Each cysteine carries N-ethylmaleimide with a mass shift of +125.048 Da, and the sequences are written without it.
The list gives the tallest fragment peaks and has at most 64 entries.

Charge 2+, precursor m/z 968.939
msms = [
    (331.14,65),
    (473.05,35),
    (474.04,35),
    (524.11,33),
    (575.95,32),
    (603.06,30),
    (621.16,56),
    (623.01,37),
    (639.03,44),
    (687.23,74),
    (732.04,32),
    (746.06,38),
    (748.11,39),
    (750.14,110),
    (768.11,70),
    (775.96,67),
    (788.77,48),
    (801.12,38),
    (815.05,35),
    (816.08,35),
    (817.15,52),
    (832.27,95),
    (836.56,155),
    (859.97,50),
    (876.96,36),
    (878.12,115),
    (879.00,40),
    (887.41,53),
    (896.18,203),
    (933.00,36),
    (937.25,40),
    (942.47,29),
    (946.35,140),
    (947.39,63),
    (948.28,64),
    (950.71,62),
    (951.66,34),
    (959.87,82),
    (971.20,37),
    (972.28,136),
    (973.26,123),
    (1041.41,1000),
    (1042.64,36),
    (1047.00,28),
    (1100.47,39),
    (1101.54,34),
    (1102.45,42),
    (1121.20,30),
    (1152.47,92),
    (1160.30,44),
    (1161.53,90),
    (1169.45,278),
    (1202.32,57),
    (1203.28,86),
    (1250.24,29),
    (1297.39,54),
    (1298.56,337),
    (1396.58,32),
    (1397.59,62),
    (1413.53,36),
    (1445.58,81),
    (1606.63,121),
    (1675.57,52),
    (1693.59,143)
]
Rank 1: SWSMFEQPEQNELSPK (confidence 0.99)
Modified residues: none
Intensity explained: 58%
Bond coverage: 9 of 15
Measured neutral mass: 1935.863 Da
Stretches of unproven order: S1-W2, P8-Q10, N11-L13, P15-K16
Assigned peaks:
| m/z | ion |
|---|---|
| 331.14 | y3 |
| 474.04 | b4-H2O |
| 621.16 | b5-H2O |
| 639.03 | b5 |
| 687.23 | y6 |
| 750.14 | b6-H2O |
| 768.11 | b6 |
| 788.77 | y13^2+ |
| 832.27 | y14^2+ |
| 878.12 | b7-H2O |
| 879.00 | b7-H2O isotope |
| 896.18 | b7 |
| 959.87 | p-H2O^2+ |
| 1041.41 | y9 |
| 1152.47 | y10-NH3 |
| 1169.45 | y10 |
| 1298.56 | y11 |
| 1445.58 | y12 |
| 1606.63 | b13 |
| 1675.57 | b14-H2O |
| 1693.59 | b14 |

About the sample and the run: Protein digestion was performed with trypsin. Fragment spectra were generated by CID and measured on Orbitrap Fusion Lumos. Expect fragment mass errors of up to 0.5 m/z.